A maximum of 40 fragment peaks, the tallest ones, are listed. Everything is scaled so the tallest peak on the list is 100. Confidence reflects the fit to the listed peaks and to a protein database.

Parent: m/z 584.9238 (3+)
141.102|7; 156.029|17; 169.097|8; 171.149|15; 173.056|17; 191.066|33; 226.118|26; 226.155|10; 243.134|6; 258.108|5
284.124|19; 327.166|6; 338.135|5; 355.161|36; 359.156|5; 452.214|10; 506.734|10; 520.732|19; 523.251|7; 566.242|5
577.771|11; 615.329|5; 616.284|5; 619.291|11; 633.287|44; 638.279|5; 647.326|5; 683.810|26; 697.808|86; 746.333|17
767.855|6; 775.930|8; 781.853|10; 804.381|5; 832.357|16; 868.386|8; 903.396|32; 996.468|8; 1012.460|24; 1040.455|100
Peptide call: [Gln->pyro-Glu]-QANRYSEAHPQEPADG 0.99
Mods: cyclisation to pyroglutamate on the N-terminus
Monoisotopic mass: 1751.7499 Da
Explained intensity: 76%
Source protein: Sulfhydryl oxidase 1 (Qsox1, Q8BND5)
Protein positions: 420-435
Stretches of unproven order: Q1-Y5, S6-E7, P10-Q11, D15-G16
Identified fragments:
  141.102 int PA-CO
  169.097 int PA
  173.056 y2-H2O
  191.066 y2
  226.118 int PQ
  258.108 int QE
  284.124 int PAD
  355.161 int PQE
  359.156 y4
  452.214 int PQEP
  520.732 b9++
  523.251 int PQEPA
  616.284 b5
  633.287 b11++
  638.279 int PQEPAD
  697.808 b12++
  746.333 b13++
  781.853 b14++
  832.357 b7
  903.396 b8
  1012.460 a9
  1040.455 b9

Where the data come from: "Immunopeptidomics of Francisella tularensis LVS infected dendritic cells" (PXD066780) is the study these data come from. These are peptides measured without any protease digest. Instrument | Q Exactive.